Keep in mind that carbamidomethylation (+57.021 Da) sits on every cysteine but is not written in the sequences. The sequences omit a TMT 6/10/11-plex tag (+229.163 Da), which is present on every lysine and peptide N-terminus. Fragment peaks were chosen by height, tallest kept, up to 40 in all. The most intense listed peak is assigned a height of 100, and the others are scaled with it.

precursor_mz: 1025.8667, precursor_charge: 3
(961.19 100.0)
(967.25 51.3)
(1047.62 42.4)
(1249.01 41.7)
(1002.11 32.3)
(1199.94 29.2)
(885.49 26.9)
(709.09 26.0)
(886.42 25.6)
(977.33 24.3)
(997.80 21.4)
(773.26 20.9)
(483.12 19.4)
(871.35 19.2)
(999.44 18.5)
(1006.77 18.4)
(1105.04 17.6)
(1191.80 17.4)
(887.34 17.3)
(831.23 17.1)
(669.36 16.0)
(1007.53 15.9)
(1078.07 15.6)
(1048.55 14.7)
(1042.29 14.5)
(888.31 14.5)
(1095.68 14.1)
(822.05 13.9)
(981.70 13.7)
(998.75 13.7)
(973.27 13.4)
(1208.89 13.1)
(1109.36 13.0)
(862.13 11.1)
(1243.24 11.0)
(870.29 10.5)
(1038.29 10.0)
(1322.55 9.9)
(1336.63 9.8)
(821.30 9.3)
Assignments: no assignments
Proposed sequence: unidentified
Precursor neutral mass: 3074.578 Da

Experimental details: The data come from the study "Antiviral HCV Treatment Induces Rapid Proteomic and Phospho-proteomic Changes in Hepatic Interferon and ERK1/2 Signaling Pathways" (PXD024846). The sample was sourced from Homo sapiens. Analysis was carried out on Orbitrap Fusion. Fragment m/z values are accurate only to about 0.5.